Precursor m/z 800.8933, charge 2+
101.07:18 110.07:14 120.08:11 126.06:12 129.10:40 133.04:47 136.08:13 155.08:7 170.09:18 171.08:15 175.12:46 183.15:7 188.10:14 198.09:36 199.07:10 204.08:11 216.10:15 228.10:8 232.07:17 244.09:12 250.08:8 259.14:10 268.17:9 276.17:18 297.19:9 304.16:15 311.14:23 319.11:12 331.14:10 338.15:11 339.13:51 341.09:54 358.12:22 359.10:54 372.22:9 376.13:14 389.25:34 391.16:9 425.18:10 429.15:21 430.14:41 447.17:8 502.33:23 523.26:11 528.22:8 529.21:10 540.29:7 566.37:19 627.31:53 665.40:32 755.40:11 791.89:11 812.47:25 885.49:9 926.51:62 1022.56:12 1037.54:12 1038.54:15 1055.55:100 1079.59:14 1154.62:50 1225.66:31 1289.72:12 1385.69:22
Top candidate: QSC[+57.0215]AVENFYILTR
How sure: firm, 99%
Monoisotopic mass: 1599.7715 Da
Error: +0.3 ppm
Protein's organism: Homo sapiens
Measured neutral mass: 1599.772 Da
Residues the ladder does not order: Q1-S2
Annotated peaks: {"101.07": "a1", "120.08": "immonium F", "133.04": "immonium C(cam)", "136.08": "immonium Y", "175.12": "y1", "188.10": "a2", "198.09": "b2-H2O", "199.07": "b2-NH3", "204.08": "int. C[+57.0215]A-CO", "216.10": "b2", "232.07": "int. C[+57.0215]A", "244.09": "int. EN", "259.14": "y2-NH3", "276.17": "y2", "319.11": "int. SC[+57.0215]A", "331.14": "int. C[+57.0215]AV", "358.12": "b3-H2O", "359.10": "b3-NH3", "372.22": "y3-NH3", "376.13": "b3", "389.25": "y3", "391.16": "int. ENF", "425.18": "int. NFY", "429.15": "b4-H2O", "430.14": "b4-NH3", "447.17": "b4", "502.33": "y4", "528.22": "b5-H2O", "529.21": "b5-NH3", "665.40": "y5", "791.89": "precursor-H2O²⁺", "812.47": "y6", "926.51": "y7", "1037.54": "y8-H2O", "1038.54": "y8-NH3", "1055.55": "y8", "1154.62": "y9", "1225.66": "y10", "1385.69": "y11"}

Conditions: The sample was obtained from Homo sapiens. Sample conditions: material: ejaculated spermatozoa. Digestion was done with trypsin. MS2 fragmentation method: HCD.